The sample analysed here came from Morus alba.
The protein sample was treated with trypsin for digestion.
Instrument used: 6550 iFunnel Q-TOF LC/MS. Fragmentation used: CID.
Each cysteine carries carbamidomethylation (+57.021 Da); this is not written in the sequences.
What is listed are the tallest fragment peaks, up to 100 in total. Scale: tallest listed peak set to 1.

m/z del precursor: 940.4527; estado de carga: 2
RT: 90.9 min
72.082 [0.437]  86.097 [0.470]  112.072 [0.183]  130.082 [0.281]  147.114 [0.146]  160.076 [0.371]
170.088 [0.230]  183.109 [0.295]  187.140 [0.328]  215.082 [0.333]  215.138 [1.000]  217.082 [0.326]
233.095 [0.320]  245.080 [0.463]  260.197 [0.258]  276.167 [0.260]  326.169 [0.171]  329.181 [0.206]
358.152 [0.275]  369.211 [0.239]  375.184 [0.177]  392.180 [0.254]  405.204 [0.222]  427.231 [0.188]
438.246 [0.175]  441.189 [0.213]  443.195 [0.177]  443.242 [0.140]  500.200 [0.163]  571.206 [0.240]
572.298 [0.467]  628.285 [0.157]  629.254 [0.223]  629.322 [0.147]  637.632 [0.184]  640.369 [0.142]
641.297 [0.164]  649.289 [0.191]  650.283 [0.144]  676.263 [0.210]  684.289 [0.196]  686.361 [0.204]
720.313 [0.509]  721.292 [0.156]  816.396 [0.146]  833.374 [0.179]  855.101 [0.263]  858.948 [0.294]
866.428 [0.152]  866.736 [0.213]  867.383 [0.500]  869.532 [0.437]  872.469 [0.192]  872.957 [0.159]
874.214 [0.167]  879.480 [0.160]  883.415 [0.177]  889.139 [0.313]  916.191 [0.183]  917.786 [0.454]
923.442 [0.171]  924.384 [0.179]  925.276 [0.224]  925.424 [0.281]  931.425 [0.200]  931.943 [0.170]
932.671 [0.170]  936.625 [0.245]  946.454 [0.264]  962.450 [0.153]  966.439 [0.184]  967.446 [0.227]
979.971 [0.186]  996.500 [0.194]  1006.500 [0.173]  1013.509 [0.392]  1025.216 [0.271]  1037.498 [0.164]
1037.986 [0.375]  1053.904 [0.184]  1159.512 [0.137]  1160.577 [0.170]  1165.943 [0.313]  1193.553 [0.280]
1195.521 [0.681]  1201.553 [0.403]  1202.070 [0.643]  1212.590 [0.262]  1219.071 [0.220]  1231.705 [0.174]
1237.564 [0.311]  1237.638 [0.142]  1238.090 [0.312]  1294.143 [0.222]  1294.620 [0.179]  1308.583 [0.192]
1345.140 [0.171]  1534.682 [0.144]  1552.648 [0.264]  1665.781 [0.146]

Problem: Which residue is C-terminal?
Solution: Arginine, symbol R.

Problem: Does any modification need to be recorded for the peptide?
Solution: Modifications to report: none.

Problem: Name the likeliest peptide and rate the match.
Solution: TLLDEIDNVFAEDETR
Reliability: secure

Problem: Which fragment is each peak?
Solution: 72.08 is immonium V; 86.10 is immonium L/I; 215.14 is b2; 276.17 is y2; 405.20 is y3; 443.24 is b4; 572.30 is b5; 649.29 is y5; 720.31 is y6; 833.37 is y14++; 867.38 is y7; 931.94 is prec-NH3++; 966.44 is y8; 996.50 is b9-NH3; 1013.51 is b9; 1160.58 is b10; 1195.52 is y10; 1308.58 is y11; 1534.68 is y13-H2O; 1552.65 is y13; 1665.78 is y14

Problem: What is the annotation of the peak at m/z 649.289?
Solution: m/z 649.289 is due to y5, that is, the last 5 residues (EDETR), charge 1+.

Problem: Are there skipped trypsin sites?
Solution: No missed cleavages.

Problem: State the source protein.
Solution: sucrose synthase (L484_011124, W9QQ87, Morus notabilis), residues 46 to 61.

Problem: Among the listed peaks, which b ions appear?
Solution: b2, b4, b5, b9 and b10.